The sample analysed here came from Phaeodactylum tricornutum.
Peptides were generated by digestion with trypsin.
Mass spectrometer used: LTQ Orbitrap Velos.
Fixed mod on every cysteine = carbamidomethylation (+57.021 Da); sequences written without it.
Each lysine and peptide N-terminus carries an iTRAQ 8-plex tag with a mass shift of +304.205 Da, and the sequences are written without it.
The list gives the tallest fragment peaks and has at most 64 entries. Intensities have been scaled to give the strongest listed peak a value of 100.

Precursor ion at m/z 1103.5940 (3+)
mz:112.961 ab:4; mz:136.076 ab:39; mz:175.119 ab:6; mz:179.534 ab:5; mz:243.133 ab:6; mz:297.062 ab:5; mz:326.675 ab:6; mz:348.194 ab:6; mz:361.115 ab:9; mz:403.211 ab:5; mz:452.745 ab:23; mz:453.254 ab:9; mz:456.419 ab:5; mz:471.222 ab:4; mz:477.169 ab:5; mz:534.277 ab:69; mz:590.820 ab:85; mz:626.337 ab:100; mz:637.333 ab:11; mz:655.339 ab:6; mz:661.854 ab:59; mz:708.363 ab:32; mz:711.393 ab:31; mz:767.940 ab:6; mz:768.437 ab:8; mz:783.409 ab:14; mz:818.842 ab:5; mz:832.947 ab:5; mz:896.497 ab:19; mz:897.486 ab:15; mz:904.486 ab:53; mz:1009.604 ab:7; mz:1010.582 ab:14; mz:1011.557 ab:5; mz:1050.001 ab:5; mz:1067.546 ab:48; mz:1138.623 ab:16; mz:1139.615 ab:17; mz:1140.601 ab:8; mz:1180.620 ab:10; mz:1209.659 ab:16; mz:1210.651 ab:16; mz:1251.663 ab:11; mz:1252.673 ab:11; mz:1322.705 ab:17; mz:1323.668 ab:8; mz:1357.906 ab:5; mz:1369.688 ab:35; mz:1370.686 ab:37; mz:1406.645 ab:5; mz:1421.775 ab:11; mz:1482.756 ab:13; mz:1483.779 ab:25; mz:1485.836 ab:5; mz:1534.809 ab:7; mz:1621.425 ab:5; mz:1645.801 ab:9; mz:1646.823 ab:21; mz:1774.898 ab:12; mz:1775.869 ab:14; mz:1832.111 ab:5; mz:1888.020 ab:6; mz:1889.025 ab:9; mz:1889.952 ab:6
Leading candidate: M(ox)GAGAPVYLAAVLEYLCAEILE(-h2o)LAGNAAR
Estimated probability: 80%
Precursor neutral mass: 3307.760 Da
Peaks accounted for:
904.49	b7
1067.55	b8
136.08	imm Y
1370.69	y13 M+1
1369.69	y13
708.36	b5
896.50	y9
1322.71	b11
1138.62	y11
1209.66	y12
783.41	y8
1482.76	y14
1774.90	y16
1252.67	y23²⁺
637.33	b4
1421.78	b12
1251.66	b10
1180.62	b9
361.12	internal CAE
348.19	internal YLA
175.12	y1